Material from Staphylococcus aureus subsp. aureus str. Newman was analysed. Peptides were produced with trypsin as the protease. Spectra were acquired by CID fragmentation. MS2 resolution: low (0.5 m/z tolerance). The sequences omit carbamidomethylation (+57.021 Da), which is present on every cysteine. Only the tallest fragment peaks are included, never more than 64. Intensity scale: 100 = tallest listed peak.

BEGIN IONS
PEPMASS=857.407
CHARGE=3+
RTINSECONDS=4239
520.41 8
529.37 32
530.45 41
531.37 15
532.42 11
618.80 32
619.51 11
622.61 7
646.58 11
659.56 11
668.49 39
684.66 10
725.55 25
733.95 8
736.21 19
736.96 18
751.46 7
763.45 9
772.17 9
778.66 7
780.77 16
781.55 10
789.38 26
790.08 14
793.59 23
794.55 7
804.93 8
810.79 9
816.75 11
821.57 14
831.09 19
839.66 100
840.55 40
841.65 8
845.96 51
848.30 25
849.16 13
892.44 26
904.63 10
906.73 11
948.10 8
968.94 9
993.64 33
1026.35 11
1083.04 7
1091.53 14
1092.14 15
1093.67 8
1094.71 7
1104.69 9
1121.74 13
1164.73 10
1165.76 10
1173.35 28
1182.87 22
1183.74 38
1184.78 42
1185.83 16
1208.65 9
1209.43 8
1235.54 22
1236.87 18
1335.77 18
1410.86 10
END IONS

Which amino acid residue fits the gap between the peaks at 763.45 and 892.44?
Between the peaks lies a gap of 128.99, matching glutamate (E), for which the residue mass is 129.04.

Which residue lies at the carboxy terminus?
Lysine, symbol K.

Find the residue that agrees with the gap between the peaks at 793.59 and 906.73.
It works out to 113.14, which fits leucine or isoleucine (L/I) (residue mass 113.08).

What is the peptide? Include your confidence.
K(+8.01)MGHMTVLTNDVNQTEQDMYAK(+8.01)
Certainty: 99%
Close rivals: nothing close

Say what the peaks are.
520.41 [y4]; 763.45 [y6]; 892.44 [y7]; 993.64 [y8]; 1235.54 [y10]; 793.59 [b7]; 906.73 [b8]; 1236.87 [b11]; 1335.77 [b12]; 789.38 [b14++]; 904.63 [b16++]; 968.94 [b17++]; 1026.35 [b18++]; 684.66 [b18+++]; 1091.53 [b19++]; 1173.35 [b20++]; 831.09 [b15-H2O++]; 1093.67 [a10]; 725.55 [y12++ or b13++]; 1104.69 [b10-NH3 or y9-NH3]; 1121.74 [b10 or y9]; 1208.65 [b21++ or y21-H2O++]; 794.55 [b7 iso1]

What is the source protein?
N5-carboxyaminoimidazole ribonucleotide synthase (purK, Q99V32), residues 348 to 369.

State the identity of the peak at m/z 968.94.
What appears at m/z 968.94 is b17++, namely the first 17 residues (KMGHMTVLTNDVNQTEQ), charge 2+.